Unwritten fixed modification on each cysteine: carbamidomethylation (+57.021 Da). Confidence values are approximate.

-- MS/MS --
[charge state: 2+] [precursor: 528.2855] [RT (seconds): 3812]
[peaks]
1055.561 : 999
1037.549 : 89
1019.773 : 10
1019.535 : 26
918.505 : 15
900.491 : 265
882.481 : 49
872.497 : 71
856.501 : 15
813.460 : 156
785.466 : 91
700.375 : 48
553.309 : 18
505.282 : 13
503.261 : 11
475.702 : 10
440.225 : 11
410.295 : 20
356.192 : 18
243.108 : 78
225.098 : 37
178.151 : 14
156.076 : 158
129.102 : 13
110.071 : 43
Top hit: [-17.0265]-QTARLFLSH (firm, 99%)
Modified residues: cyclisation to pyroglutamate on the N-terminus | Elemental formula: C48H74N14O13 | Calculated monoisotopic mass: 1054.5560 Da | Intensity explained: 90% | Backbone bonds with an ion: 5 of 8 | Protein: Ral GTPase-activating protein subunit beta (RALGAPB, Q86X10) | Observed mass: 1054.556 Da | Residues whose order the peaks leave open: Q1-R4
Marked peaks:
1055.561	precursor
900.491	b8
156.076	y1
813.460	b7
785.466	a7
243.108	y2
872.497	a8
882.481	b8-H2O
700.375	b6
110.071	imm H
225.098	y2-H2O
553.309	b5
356.192	y3
503.261	y4
440.225	b4

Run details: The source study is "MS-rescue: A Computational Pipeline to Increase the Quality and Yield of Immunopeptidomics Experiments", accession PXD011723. The biological material was derived from Homo sapiens. Protease treatment was omitted before the peptides were measured. The instrument in this experiment was Orbitrap Fusion Lumos.